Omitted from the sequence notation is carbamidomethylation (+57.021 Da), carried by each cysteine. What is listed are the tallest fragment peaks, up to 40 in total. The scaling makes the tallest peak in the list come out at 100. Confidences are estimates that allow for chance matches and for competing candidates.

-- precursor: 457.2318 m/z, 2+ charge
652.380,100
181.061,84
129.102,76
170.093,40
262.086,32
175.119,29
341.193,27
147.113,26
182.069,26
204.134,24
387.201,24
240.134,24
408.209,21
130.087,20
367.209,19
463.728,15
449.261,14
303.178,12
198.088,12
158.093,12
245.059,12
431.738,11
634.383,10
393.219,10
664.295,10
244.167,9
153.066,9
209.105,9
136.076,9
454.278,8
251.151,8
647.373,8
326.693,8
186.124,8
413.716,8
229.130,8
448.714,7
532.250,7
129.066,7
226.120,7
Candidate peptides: {"NM(ox)PTIHGK": "99%"}
Mods: oxidation on M2
Chemical formula: C38H64N12O12S
Precursor mass error: +0.3 ppm
Cleavages seen: 5 of 7
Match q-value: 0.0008
Species: Dicentrarchus labrax
Measured neutral mass: 912.449 Da
Fragment annotation:
652.380,100 (y6)
181.061,84 (?)
129.102,76 (y1-H2O)
170.093,40 (?)
262.086,32 (b2)
175.119,29 (?)
341.193,27 (y3)
147.113,26 (y1)
182.069,26 (?)
204.134,24 (y2)
387.201,24 (?)
240.134,24 (?)
408.209,21 (?)
130.087,20 (y1-NH3)
367.209,19 (?)
463.728,15 (?)
449.261,14 (?)
303.178,12 (?)
198.088,12 (b2-CH4SO)
158.093,12 (?)
245.059,12 (b2-NH3)
431.738,11 (?)
634.383,10 (?)
393.219,10 (?)
664.295,10 (?)
244.167,9 (?)
153.066,9 (?)
209.105,9 (?)
136.076,9 (?)
454.278,8 (y4)
251.151,8 (?)
647.373,8 (?)
326.693,8 (y6++)
186.124,8 (y2-H2O)
413.716,8 (?)
229.130,8 (?)
448.714,7 (parent-NH3++)
532.250,7 (?)
129.066,7 (?)
226.120,7 (?)

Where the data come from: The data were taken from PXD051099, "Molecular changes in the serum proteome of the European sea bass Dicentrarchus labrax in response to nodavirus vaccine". The sample was obtained from Dicentrarchus labrax. Sample conditions: material: blood serum. enzyme=trypsin. Source instrument: Orbitrap Exploris 480.